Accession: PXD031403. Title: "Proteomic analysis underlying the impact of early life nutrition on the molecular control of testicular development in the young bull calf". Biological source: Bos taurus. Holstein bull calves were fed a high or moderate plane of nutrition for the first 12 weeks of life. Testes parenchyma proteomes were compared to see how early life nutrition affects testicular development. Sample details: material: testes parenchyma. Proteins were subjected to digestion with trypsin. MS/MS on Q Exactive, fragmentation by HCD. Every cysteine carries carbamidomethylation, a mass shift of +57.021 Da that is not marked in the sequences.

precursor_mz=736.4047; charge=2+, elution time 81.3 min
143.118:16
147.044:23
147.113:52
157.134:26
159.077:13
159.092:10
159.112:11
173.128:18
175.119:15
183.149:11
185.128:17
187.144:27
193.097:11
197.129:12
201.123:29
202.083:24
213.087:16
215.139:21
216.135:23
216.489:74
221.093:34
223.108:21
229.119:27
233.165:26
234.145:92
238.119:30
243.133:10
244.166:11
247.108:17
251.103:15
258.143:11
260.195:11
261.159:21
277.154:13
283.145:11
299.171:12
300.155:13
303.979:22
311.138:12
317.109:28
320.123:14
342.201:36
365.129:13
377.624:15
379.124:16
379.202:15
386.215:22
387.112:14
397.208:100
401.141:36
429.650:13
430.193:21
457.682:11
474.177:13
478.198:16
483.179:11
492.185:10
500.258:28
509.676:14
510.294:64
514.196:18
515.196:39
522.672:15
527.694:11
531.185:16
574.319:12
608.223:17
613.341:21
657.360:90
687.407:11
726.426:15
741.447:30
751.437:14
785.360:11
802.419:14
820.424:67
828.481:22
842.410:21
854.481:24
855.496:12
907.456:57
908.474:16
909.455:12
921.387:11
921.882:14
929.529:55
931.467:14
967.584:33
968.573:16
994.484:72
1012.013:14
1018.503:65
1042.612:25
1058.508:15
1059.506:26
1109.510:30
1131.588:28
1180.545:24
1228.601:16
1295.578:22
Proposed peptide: NSDLLTSPDVGLLK
Conf.: 90%
Other possibilities: none found
Modifications: none; Chemical formula: C64H110N16O23; Error: +1.3 ppm; Order not shown by the fragments: N1-S2, P8-L12
Peak assignments:
m/z 929.53: y9+
m/z 147.11: y1+
m/z 741.45: y7+
m/z 317.11: b3+
m/z 1042.61: y10+
m/z 202.08: b2+
m/z 828.48: y8+
m/z 430.19: b4+
m/z 260.20: y2+
Looks chimeric with: LDIISEDIGELQK [z=2] - b2+ 229.12, b3+ 342.20, y5+ 574.32, y6+ 687.41, y8+ 931.47, y9+ 1018.50, y10+ 1131.59